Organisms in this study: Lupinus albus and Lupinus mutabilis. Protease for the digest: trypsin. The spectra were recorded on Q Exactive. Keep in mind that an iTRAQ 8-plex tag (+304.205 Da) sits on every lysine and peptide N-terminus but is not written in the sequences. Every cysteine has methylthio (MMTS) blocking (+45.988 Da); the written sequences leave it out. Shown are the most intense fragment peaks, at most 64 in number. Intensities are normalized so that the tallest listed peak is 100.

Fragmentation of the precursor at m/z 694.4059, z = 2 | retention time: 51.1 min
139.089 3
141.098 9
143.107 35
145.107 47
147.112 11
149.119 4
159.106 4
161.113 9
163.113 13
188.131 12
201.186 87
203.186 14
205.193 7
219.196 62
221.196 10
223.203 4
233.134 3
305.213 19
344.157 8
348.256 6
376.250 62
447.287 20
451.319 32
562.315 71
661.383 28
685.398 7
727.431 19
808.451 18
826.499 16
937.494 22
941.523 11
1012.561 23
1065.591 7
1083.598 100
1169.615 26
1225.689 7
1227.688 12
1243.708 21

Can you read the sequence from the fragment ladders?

The precursor at m/z 694.4059, charge 2+, has a neutral mass of 1386.797 Da.

Reading the y ions from the C-terminus, with water plus a proton (19.018) as the start:
y1 451.319: +432.301 = K(+304.21)
y3 727.431: +276.112 = perhaps E + F (order unknown)
y4 826.499: +99.068 = V
y5 941.523: +115.024 = D
y6 1012.561: +71.038 = A
Between the last y ion and the whole peptide (MH+): 375.24 = A with the terminal +304.21

We read the b series from the N-terminus, starting from a proton (1.007):
b1 376.250: +375.243 = A with the terminal +304.21
b2 447.287: +71.037 = A
b3 562.315: +115.028 = D
b4 661.383: +99.068 = V
b5 808.451: +147.068 = F
b6 937.494: +129.043 = E
MH+ less water exceeds the last b ion by 432.30, corresponding to K(+304.21)

Peptide: AADVFEK | calculated mass: 1386.797 Da.

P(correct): 99%
Peak labels: y1 (451.319); y3 (727.431); y4 (826.499); y5 (941.523); y6 (1012.561); b1 (376.250); b2 (447.287); b3 (562.315); b4 (661.383); b5 (808.451); b6 (937.494); a1 (348.256); precursor-H2O^2 (685.398); intact tag (305.213)